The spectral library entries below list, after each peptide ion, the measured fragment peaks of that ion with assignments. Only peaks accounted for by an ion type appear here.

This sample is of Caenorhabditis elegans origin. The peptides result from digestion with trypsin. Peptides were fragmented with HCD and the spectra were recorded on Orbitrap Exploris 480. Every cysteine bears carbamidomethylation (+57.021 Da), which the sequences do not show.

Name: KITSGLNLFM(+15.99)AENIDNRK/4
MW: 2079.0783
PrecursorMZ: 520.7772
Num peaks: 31
120.080 95 F immonium
129.101 42 y1-H2O
147.112 15 y1
200.138 17 int. LN-CO
209.131 7 y3(2+)
228.133 10 int. LN
233.163 10 int. LF-CO
261.157 9 int. LF
295.110 11 int. FM(+15.99)
357.713 8 b7(2+)
359.192 12 int. ITSG
412.252 7 b4-H2O
417.256 32 y3
418.534 11 y10(3+)
480.248 22 y8(2+)
487.284 40 b5
532.282 28 y4
553.763 100 y9(2+)
572.375 9 a6
595.298 42 y10-CH4SO(2+)
600.366 32 b6
627.298 56 y10(2+)
645.359 13 y5
683.839 15 y11(2+)
697.385 21 b7-NH3
714.407 57 b7
732.348 7 y12-NH3(2+)
759.404 28 y6
827.492 16 b8
888.446 16 y7
959.487 35 y8
Match probability: 0.99

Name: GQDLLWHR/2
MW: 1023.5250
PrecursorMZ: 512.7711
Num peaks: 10
169.060 34 b2-NH3
175.118 99 y1
186.086 38 b2
284.087 38 b3-NH3
301.114 73 b3
312.178 56 y2
498.255 100 y3
611.341 64 y4
724.420 41 y5
839.455 86 y6
Match probability: 0.99

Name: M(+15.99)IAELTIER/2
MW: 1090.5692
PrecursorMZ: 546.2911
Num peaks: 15
158.092 5 y1-NH3
175.118 23 y1
197.128 6 b2-CH4SO
233.130 91 a2
261.125 27 b2
268.166 6 b3-CH4SO
304.164 5 y2
332.163 15 b3
417.243 5 y3
514.288 7 parent-CH4SO(2+)
518.292 18 y4
631.372 23 y5
760.412 40 y6
831.452 100 y7
944.534 10 y8
Match probability: 0.99